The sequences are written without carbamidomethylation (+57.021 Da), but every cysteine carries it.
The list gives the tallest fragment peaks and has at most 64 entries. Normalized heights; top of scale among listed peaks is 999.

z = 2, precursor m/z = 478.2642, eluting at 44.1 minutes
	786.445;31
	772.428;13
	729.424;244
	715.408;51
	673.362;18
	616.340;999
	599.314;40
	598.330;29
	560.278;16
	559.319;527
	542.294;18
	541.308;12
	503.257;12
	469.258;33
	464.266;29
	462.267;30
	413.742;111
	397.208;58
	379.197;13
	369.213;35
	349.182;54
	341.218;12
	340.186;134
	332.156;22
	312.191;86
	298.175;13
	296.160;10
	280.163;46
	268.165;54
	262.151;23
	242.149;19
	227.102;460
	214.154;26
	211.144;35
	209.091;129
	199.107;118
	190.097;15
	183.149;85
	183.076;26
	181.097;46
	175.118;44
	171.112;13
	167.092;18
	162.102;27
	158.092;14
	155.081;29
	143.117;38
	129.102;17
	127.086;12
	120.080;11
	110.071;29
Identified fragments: y1+ at 175.118, y2+ at 262.151, y3+ at 349.182, y4+ at 462.267, y5+ at 559.319, y5++ at 280.163, y6+ at 616.340, y7+ at 729.424, y8++ at 413.742, b2+ at 227.102, b3+ at 340.186, b4+ at 397.208, y1-NH3+ at 158.092, y3-NH3+ at 332.156, y5-H2O+ at 541.308, y5-NH3+ at 542.294, y6-H2O+ at 598.330, y6-NH3+ at 599.314, b2-H2O+ at 209.091, b4-H2O+ at 379.197, a2+ at 199.107, a3+ at 312.191, a4+ at 369.213, parent-H2O++ at 469.258, int(GP-CO) at 127.086, int(LG-CO) at 143.117, int(GP) at 155.081, int(LG) at 171.112, int(PL-CO) at 183.149, int(PL) at 211.144, int(PLG) at 268.165, int(PLS) at 298.175
Suggested sequence: (fo)-TPLGPLSSR (prob. 0.90)
Modified residues: formylation on the N-terminus
Formula: C41H70N12O14
Calculated monoisotopic mass: 954.5134 Da
Share of listed intensity explained: 89%
Cleavages seen: 8 of 8
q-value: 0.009
Protein: Forkhead box protein K2 (FOXK2, Q01167)
Species: Homo sapiens
Precursor neutral mass: 954.514 Da
Residues the ladder does not order: none

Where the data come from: Biological source: Homo sapiens. FOXK2 immunoprecipitates digested by S-Trap with trypsin/LysC; OGT gel bands in-gel trypsin digested, C8 ZipTip cleanup. nanoAcquity UPLC C18 nanoLC on Orbitrap Fusion Lumos; HCD-product-dependent EThcD for FOXK2, HCD for OGT. The protein sample was treated with trypsin for digestion. Instrument used: Orbitrap Fusion Lumos. Fragmentation used: HCD.